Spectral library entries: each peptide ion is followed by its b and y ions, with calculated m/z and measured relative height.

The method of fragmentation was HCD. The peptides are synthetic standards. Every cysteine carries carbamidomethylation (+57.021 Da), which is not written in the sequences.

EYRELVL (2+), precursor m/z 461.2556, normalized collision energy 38
132.102=949 = y1; 231.170=130 = y2; 293.113=50 = b2; 449.214=330 = b3; 578.257=999 = b4; 629.398=80 = y5; 691.341=729 = b5; 790.409=140 = b6;
792.461=40 = y6

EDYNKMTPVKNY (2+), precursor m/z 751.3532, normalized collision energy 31
182.081=189 = y1; 245.077=452 = b2; 296.124=980 = y2; 408.140=170 = b3; 424.219=999 = y3; 522.183=151 = b4; 523.287=94 = y4; 620.340=999 = y5;
629.318=226 = y10 2+; 650.278=113 = b5; 660.816=565 = b11 2+; 686.832=75 = y11 2+; 721.388=415 = y6; 781.319=358 = b6; 852.428=207 = y7; 882.366=792 = b7;
1078.487=490 = b9; 1094.566=132 = y9; 1206.582=207 = b10

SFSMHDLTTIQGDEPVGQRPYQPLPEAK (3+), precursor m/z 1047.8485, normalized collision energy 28
147.113=138 = y1; 218.150=413 = y2; 235.108=69 = b2; 322.140=172 = b3; 444.245=999 = y4; 590.239=207 = b5; 654.382=241 = y6; 692.373=34 = y12 2+;
705.266=310 = b6; 790.433=207 = y14 2+; 818.350=276 = b7; 854.954=379 = y15 2+; 919.398=172 = b8; 940.979=138 = y17 2+; 1005.008=138 = y18 2+; 1020.445=138 = b9;
1061.550=138 = y19 2+; 1112.074=138 = y20 2+; 1133.530=103 = b10; 1162.598=276 = y21 2+; 1219.140=207 = y22 2+; 1244.582=241 = b22 2+; 1261.588=34 = b11; 1276.653=310 = y23 2+;
1345.183=138 = y24 2+; 1349.650=172 = b24 2+; 1383.738=34 = y12; 1433.637=34 = b13; 1562.679=103 = b14; 1579.859=103 = y14

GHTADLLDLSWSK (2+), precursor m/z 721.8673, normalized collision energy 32
147.113=100 = y1; 195.088=999 = b2; 234.145=250 = y2; 296.135=280 = b3; 298.145=10 = b6 2+; 367.172=40 = b4; 412.201=20 = b8 2+; 420.224=170 = y3;
482.199=80 = b5; 507.256=210 = y4; 595.283=70 = b6; 620.340=190 = y5; 693.357=30 = y12 2+; 708.367=50 = b7; 735.367=110 = y6; 823.394=80 = b8;
848.451=100 = y7; 936.479=40 = b9; 961.535=100 = y8; 1023.511=40 = b10; 1076.562=120 = y9; 1147.599=220 = y10; 1209.590=10 = b11; 1248.647=250 = y11

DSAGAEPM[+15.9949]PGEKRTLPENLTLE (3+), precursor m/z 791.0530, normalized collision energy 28
148.060=777 = y1; 203.066=349 = b2; 261.145=999 = y2; 274.103=95 = b3; 331.125=317 = b4; 362.192=127 = y3; 402.162=333 = b5; 531.205=333 = b6;
775.293=111 = b8; 778.872=95 = b15 2+; 798.933=127 = y14 2+; 815.415=127 = y7; 872.451=63 = y15 2+; 920.977=777 = y16 2+; 948.941=333 = b18 2+; 985.499=222 = y17 2+;
1005.483=301 = b19 2+; 1021.017=159 = y18 2+; 1049.528=602 = y19 2+; 1056.007=650 = b20 2+; 1085.046=317 = y20 2+; 1112.549=79 = b21 2+

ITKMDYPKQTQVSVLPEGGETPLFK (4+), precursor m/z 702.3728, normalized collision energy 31
147.113=40 = y1; 215.139=40 = b2; 294.181=80 = y2; 343.234=30 = b3; 445.564=40 = b11 3+; 474.274=40 = b4; 478.587=10 = b12 3+; 504.318=210 = y4;
507.597=80 = b13 3+; 537.777=999 = y10 2+; 589.301=90 = b5; 594.319=70 = y11 2+; 603.813=20 = b10 2+; 605.366=80 = y5; 667.842=120 = b11 2+; 717.376=90 = b12 2+;
752.365=350 = b6; 760.893=160 = b13 2+; 791.430=70 = y7; 810.427=170 = b14 2+; 848.451=310 = y8; 851.457=20 = y16 2+; 866.969=80 = b15 2+; 977.494=120 = y9;
1074.547=430 = y10; 1187.631=10 = y11

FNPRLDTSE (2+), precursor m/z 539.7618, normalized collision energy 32
148.060=260 = y1; 235.092=130 = y2; 262.119=230 = b2; 409.206=30 = y7 2+; 743.383=130 = b6; 817.405=999 = y7; 844.431=90 = b7; 931.463=180 = b8

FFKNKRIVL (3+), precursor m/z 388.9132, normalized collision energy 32
132.102=300 = y1; 231.170=50 = y2; 295.144=50 = b2; 371.750=80 = y6 2+; 411.243=140 = b6 2+; 435.798=340 = y7 2+; 467.785=50 = b7 2+; 500.355=130 = y4;
509.332=450 = y8 2+; 517.319=40 = b8 2+; 628.450=230 = y5; 742.493=999 = y6; 821.478=30 = b6; 870.588=90 = y7

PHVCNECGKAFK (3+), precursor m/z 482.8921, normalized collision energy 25
147.113=140 = y1; 235.119=569 = b2; 275.671=20 = y5 2+; 294.181=60 = y2; 304.634=30 = b5 2+; 334.187=80 = b3; 355.686=150 = y6 2+; 365.218=130 = y3;
369.155=120 = b6 2+; 420.208=40 = y7 2+; 449.171=20 = b7 2+; 477.229=529 = y8 2+; 493.313=20 = y4; 494.218=80 = b4; 541.729=40 = b9 2+; 550.335=240 = y5;
557.244=300 = y9 2+; 577.247=130 = b10 2+; 606.779=999 = y10 2+; 608.261=120 = b5; 650.782=170 = b11 2+; 675.308=440 = y11 2+; 710.365=210 = y6; 737.304=120 = b6;
839.408=40 = y7; 897.334=20 = b7; 953.451=50 = y8; 954.356=20 = b8; 1113.482=20 = y9

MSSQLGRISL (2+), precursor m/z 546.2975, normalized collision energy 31
132.102=150 = y1; 219.080=310 = b2; 219.134=250 = y2; 545.341=999 = y5; 658.425=939 = y6; 760.377=110 = b7; 786.483=340 = y7; 873.515=839 = y8;
960.547=719 = y9